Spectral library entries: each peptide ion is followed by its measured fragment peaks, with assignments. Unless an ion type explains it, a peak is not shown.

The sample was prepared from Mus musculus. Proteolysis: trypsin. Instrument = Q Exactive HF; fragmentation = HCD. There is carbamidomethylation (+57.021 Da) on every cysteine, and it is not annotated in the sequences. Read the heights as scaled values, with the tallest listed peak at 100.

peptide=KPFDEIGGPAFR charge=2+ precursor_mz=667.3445
[
120.081 | 100 immonium F
158.092 | 17 y(1)-NH3
175.119 | 88 y(1)
604.315 | 43 y(6)
717.403 | 28 y(7)
846.432 | 31 y(8)
961.469 | 39 y(9)
1108.527 | 49 y(10)
1205.589 | 65 y(11)
]
Assignment confidence: high

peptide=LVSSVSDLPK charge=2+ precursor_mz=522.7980
[
129.102 | 26 y(1)-H2O
130.086 | 9 y(1)-NH3
147.112 | 16 y(1)
159.112 | 9 internal VS-CO
169.096 | 6 internal VS-H2O
175.070 | 3 internal SS
185.164 | 100 a(2)
187.107 | 9 internal VS
201.122 | 6 internal DL-CO
213.159 | 26 b(2)
226.154 | 11 y(2)-H2O
229.117 | 3 internal DL
244.165 | 60 y(2)
256.128 | 10 internal VSS-H2O
274.139 | 5 internal VSS
302.133 | 4 internal VSD
316.150 | 4 internal SDL
357.250 | 12 y(3)
472.272 | 4 y(4)
559.305 | 11 y(5)
658.376 | 5 y(6)
745.409 | 6 y(7)
814.421 | 4 y(8)-H2O
832.437 | 48 y(8)
931.513 | 5 y(9)
]
Assignment confidence: high

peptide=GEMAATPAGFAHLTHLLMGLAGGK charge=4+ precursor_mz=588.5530
[
120.081 | 57 immonium F
129.102 | 47 y(1)-H2O
130.086 | 15 y(1)-NH3
141.102 | 32 internal PA-CO
143.081 | 21 internal AA
145.097 | 17 internal AT-CO
147.112 | 25 y(1)
159.076 | 87 a(2)
169.096 | 25 internal PA
171.113 | 16 internal GL
173.091 | 22 internal AT
175.090 | 47 internal MA-CO
187.071 | 100 b(2)
199.107 | 17 internal TP
203.084 | 44 internal MA
204.134 | 20 y(2)
226.118 | 24 internal PAG
244.128 | 16 y(3)-NH3
251.149 | 10 internal HL
261.155 | 50 y(3)
274.121 | 25 internal MAA
318.111 | 35 b(3)
332.192 | 47 y(4)
444.225 | 12 internal PAGFA
502.297 | 41 y(6)
581.279 | 10 internal PAGFAH
597.659 | 38 y(18)+++
633.335 | 57 y(7)
674.373 | 19 y(13)++
709.899 | 13 y(14)++
746.420 | 52 y(8)
811.943 | 37 y(16)++
847.461 | 40 y(17)++
859.499 | 26 y(9)
895.985 | 47 y(18)++
996.563 | 23 y(10)
1097.607 | 33 y(11)
1210.693 | 16 y(12)
]
Assignment confidence: high

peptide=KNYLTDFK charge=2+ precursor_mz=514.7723
[
120.081 | 100 immonium F
129.102 | 73 y(1)-H2O
130.086 | 26 y(1)-NH3
136.076 | 9 immonium Y
147.112 | 33 y(1)
197.128 | 5 internal LT-H2O
215.138 | 7 internal LT
226.117 | 11 b(2)-NH3
243.144 | 5 b(2)
250.118 | 11 internal NY-CO
276.169 | 6 y(2)-H2O
277.154 | 4 y(2)-NH3
278.114 | 10 internal NY
294.180 | 49 y(2)
312.154 | 2 internal LTD-H2O
330.164 | 2 internal LTD
388.197 | 2 b(3)-H2O
389.183 | 4 b(3)-NH3
391.200 | 8 y(3)-H2O
406.208 | 2 b(3)
409.206 | 7 y(3)
510.255 | 13 y(4)
623.337 | 8 y(5)
786.401 | 8 y(6)
900.446 | 11 y(7)
]
Assignment confidence: high

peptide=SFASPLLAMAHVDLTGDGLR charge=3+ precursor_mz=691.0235
[
120.081 | 63 immonium F
157.134 | 7 internal LA-CO
159.076 | 5 internal AS
175.118 | 15 y(1)
183.149 | 17 internal PL-CO
185.127 | 5 internal LA
187.143 | 7 internal LT-CO
191.117 | 5 internal FA-CO
197.128 | 5 internal LT-H2O
199.179 | 8 internal LL-CO
207.112 | 100 a(2)
209.102 | 4 internal AH
211.144 | 19 internal PL
215.138 | 6 internal LT
219.112 | 4 internal FA
227.174 | 5 internal LL
235.107 | 40 b(2)
298.175 | 6 internal SPL
306.144 | 13 b(3)
324.228 | 9 internal PLL
345.223 | 21 y(3)
369.214 | 5 internal ASPL
395.265 | 6 internal PLLA
541.778 | 5 y(10)++
618.313 | 5 y(6)
678.338 | 5 y(13)++
731.400 | 9 y(7)
734.884 | 8 y(14)++
791.416 | 4 y(15)++
839.946 | 9 y(16)++
846.434 | 15 y(8)
945.494 | 15 y(9)
1082.554 | 19 y(10)
1153.592 | 13 y(11)
1284.632 | 11 y(12)
1355.676 | 11 y(13)
1468.742 | 5 y(14)
]
Assignment confidence: high